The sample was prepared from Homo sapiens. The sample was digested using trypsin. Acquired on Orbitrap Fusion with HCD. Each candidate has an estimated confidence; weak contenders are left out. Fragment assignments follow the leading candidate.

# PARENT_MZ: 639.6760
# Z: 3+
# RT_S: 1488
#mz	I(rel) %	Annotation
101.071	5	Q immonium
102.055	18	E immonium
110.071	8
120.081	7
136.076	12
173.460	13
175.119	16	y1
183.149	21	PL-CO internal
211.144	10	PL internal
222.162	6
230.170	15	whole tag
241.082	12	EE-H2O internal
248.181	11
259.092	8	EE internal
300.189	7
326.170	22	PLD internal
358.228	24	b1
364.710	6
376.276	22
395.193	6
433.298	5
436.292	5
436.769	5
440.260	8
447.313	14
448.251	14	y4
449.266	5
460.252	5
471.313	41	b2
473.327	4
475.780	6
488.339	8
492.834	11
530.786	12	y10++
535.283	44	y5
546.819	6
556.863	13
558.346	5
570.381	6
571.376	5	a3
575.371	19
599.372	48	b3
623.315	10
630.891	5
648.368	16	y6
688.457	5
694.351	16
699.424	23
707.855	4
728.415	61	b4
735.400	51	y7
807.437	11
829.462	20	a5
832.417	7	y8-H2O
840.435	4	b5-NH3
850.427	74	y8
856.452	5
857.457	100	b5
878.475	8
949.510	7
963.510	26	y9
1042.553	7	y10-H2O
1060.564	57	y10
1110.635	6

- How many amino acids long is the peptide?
  Number of residues: 15.

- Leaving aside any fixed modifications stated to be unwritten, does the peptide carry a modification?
  Yes, a TMT 6/10/11-plex tag on the N-terminus.

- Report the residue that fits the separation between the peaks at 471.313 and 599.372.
  Gap: 128.059 | Match: glutamine (Q) | Residue mass: 128.059

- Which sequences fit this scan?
  [TMT6plex]-QIQEEPLDSLSSSVR 99%

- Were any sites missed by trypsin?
  No missed sites.

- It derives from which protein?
  Maestro heat-like repeat-containing protein family member 7 (MROH7, Q68CQ1), residues 465 to 479.

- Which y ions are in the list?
  y1, y4, y5, y6, y7, y8, y9 and y10.

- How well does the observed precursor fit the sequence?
  theoretical_mz=639.6757; error=+0.4 ppm.